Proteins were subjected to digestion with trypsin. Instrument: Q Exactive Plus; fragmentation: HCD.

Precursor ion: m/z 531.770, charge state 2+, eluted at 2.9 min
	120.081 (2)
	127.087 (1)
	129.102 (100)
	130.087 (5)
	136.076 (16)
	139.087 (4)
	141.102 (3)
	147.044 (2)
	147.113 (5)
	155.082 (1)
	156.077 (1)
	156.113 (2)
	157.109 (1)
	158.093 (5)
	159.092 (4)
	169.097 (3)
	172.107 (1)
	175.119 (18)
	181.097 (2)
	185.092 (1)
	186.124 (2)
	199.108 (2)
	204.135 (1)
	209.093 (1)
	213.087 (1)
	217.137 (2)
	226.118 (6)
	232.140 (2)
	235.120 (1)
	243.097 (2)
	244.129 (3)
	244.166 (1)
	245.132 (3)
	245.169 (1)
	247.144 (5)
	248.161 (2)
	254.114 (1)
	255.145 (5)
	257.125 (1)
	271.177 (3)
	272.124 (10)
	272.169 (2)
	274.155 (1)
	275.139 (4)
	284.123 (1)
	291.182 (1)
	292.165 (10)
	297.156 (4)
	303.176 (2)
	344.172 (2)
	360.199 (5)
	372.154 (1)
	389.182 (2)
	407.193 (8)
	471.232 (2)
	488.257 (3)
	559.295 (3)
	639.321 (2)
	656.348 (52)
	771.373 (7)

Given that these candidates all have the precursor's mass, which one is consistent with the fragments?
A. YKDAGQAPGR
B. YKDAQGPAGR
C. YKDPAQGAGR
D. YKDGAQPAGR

Select C (YKDPAQGAGR). b and y ion matches: 6 for A, 7 for B, 10 for C and 7 for D.

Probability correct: 99%
Ion assignments: 175.119 [y1], 232.140 [y2], 303.176 [y3], 360.199 [y4], 488.257 [y5], 559.295 [y6], 656.348 [y7], 771.373 [y8], 292.165 [b2], 407.193 [b3], 157.109 [y1-H2O], 158.093 [y1-NH3], 471.232 [y5-NH3], 639.321 [y7-NH3], 274.155 [b2-H2O], 275.139 [b2-NH3], 389.182 [b3-H2O], 141.102 [internal-PA-CO], 169.097 [internal-PA], 185.092 [internal-DP-CO], 213.087 [internal-DP], 244.129 [internal-KD], 257.125 [internal-AQG], 284.123 [internal-DPA], 297.156 [internal-PAQ], 136.076 [Y immonium]